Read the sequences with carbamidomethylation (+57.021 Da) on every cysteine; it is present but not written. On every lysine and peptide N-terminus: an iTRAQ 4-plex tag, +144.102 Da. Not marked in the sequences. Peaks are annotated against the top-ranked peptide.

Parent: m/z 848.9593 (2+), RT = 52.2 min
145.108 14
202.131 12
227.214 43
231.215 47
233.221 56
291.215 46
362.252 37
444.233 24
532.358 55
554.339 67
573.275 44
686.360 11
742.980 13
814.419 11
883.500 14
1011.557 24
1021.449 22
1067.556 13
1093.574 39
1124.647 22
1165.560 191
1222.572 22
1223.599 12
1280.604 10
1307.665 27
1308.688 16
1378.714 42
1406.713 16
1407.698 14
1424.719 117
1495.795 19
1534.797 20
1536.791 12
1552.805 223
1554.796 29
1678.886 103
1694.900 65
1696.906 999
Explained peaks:
y1: 291.215
y2: 362.252
y4: 532.358
y7: 883.500
y8: 1011.557
y9: 1124.647
y13: 1495.795
b1: 202.131
b4: 444.233
b5: 573.275
b6: 686.360
b7: 814.419
b10: 1165.560
b11: 1222.572
b13: 1406.713
a13: 1378.714
precursor: 1696.906
whole tag: 145.108
Best match: GAGNEIQLTDGIAK plus a sodium ion in place of a proton (+21.982 Da), site not determined 0.90
Protein match: UTP--glucose-1-phosphate uridylyltransferase (gtaB, A0A1D3FGZ1)
Species: Neisseria gonorrhoeae
Measured neutral mass: 1695.904 Da

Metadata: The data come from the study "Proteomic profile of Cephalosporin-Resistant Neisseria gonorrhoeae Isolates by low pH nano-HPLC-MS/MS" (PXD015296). The biological source of the sample is Neisseria gonorrhoeae. Sample details: material: cells; medium: GC agar; time: 20 h growth; extract: whole-cell lysate, tryptic peptides; itraq channels: reference strain ATCC 49226 (114) and three cephalosporin-resistant clinical isolates (115, 116, 117). Proteolytic enzyme: trypsin. Note that the instrument was Q Exactive.